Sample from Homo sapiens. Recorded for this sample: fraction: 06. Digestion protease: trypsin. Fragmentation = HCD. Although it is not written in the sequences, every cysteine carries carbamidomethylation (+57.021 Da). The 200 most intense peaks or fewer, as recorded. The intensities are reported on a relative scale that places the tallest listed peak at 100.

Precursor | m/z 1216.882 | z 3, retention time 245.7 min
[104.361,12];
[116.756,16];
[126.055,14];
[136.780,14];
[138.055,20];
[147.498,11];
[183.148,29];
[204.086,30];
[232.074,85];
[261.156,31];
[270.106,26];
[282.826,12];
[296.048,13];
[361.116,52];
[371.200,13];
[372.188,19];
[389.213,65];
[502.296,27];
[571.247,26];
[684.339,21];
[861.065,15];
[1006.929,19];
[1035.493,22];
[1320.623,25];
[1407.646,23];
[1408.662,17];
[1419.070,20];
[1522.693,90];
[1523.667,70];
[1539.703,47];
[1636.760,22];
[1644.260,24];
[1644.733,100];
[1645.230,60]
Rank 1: ACEPIIQNFCHDVADNQIDSGDLMECLIQNK at M+1
Est. probability: 90%
Mods: only the fixed ones
Elemental formula: C151H239N43O54S4
Monoisotopic mass: 3646.6160 Da
Cleavages seen: 12 of 30
Precursor neutral mass: 3647.624 Da (M+1 peak)
Stretches of unproven order: A1-C2, P4-I5, Q7-Q17, G21-L23, M24-L27, N30-K31
Fragment annotation: y2 (261.156), y3 (389.213), y4 (502.296), y8 (1035.493), y11 (1320.623), y12 (1407.646), y13 (1522.693), y28²⁺ (1644.260), b2 (232.074), b3 (361.116), b5 (571.247), b6 (684.339), b17²⁺ (1006.929), y3-H2O (371.200), y3-NH3 (372.188)